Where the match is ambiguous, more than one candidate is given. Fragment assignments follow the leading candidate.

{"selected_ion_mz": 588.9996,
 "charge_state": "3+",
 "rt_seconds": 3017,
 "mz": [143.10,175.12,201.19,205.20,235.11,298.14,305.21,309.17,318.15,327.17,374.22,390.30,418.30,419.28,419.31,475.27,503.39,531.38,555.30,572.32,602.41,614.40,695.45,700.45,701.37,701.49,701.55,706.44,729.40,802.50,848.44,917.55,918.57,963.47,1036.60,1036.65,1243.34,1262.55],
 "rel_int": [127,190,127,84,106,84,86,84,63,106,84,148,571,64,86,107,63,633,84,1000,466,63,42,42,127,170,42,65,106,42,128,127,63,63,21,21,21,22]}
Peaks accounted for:
175.12: y1
305.21: tag ion
327.17: int PTQ
374.22: y3
390.30: a1
418.30: b1
475.27: y4
503.39: a2
531.38: b2
572.32: y5
602.41: b3
701.37: y6
701.49: b4
848.44: y7
917.55: b6
963.47: y8
Shortlist: {"[+304.2054]-ILAVTDFEPTQAR": "99%"}
Molecular formula: C72[13C]7H129N20[15N]O24
Monoisotopic mass: 1763.9725 Da
Intensity explained: 74%
Cleavages seen: 11 of 12
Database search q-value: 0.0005
Protein match: Endoplasmic reticulum aminopeptidase 2 (ERAP2, Q6P179)
Organism: Homo sapiens

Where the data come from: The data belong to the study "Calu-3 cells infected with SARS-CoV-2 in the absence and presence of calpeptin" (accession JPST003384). The sample is from Homo sapiens. Experimental condition: strain: Calu-3; material: cells. Proteins were digested with trypsin. The instrument was TripleTOF 5600.